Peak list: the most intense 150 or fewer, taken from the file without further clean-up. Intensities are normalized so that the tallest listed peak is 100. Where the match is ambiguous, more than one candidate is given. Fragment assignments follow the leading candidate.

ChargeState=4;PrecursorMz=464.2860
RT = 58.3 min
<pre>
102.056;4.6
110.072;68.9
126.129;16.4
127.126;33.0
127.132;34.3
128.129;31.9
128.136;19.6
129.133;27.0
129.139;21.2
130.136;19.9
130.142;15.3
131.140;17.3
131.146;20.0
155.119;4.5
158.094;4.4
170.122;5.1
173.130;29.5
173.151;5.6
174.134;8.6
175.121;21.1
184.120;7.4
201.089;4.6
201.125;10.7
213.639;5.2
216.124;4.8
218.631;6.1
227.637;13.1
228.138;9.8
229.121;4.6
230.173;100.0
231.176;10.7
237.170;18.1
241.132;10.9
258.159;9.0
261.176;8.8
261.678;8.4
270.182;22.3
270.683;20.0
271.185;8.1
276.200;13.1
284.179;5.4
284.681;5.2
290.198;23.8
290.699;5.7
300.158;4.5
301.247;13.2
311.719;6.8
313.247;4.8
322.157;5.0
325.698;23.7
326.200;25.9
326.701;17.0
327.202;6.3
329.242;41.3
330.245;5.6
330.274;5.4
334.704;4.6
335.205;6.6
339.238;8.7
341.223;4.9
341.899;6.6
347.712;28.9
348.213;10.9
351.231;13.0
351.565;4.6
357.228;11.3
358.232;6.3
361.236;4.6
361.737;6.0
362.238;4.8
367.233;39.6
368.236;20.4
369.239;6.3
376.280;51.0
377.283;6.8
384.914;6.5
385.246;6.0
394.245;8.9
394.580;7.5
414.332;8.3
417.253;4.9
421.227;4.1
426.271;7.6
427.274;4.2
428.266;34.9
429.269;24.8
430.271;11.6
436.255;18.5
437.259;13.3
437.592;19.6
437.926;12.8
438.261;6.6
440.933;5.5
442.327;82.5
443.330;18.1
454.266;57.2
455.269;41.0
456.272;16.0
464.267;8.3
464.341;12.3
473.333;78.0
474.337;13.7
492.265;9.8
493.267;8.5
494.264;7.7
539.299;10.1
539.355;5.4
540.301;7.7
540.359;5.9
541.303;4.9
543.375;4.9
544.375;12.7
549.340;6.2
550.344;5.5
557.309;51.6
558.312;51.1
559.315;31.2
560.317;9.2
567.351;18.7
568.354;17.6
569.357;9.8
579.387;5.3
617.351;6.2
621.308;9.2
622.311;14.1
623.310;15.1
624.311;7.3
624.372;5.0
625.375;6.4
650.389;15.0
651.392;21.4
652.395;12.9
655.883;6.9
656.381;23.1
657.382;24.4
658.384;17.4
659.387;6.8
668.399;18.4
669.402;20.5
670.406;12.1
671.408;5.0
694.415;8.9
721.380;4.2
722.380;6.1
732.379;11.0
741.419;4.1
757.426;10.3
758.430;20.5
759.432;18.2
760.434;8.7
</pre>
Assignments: no ion series assigned
Top hit: unassigned
Measured neutral mass: 1853.115 Da

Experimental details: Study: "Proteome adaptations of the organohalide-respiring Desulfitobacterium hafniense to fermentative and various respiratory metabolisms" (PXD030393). The sample analysed here came from Desulfitobacterium hafniense DCB-2. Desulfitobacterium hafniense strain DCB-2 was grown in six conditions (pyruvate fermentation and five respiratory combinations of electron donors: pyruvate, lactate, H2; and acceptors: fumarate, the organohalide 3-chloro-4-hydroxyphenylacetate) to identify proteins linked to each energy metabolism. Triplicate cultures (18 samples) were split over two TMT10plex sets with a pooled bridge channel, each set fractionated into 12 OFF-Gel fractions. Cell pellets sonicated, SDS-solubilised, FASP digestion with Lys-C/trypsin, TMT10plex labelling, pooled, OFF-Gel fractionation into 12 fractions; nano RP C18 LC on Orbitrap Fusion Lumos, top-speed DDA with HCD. Sample conditions: strain: DCB-2; material: cells; extract: OFF-Gel peptide fraction; fraction: 09. Proteins were cut into peptides with trypsin. The instrument was Orbitrap Fusion Lumos, and the fragmentation method was HCD.